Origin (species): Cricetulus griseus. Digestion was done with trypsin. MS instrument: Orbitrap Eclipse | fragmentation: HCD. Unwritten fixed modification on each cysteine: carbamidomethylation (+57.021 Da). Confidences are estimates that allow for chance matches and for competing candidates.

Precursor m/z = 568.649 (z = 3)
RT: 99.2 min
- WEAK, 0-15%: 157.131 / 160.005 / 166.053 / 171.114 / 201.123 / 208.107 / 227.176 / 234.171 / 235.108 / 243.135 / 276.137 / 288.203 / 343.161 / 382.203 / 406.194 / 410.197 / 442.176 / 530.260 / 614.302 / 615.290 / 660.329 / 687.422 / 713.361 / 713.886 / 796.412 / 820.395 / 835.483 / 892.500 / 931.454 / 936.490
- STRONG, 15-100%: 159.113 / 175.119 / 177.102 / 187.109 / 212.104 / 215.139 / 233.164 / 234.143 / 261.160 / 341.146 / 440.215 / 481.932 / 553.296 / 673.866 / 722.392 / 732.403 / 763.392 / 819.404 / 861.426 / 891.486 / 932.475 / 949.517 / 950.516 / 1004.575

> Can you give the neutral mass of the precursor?
1702.925 Da; that is (m/z − 1.00728) times 3.

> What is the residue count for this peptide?
Residue count: 15.

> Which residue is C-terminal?
Lysine [K].

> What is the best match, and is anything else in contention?
IFPNEVLKPFLGDSK (0.99)

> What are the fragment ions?
722.39,y13^2
233.16,a2
763.39,y7
341.15,PNE internal
234.14,y2
440.22,PNEV internal
261.16,b2
891.49,y8
481.93,y13^3
1004.58,y9
673.87,y12^2
553.30,PNEVL internal
713.89,y13-17^2
343.16,NEV internal
530.26,PFLGD internal
406.19,y4
796.41,b7-17
382.20,y7^2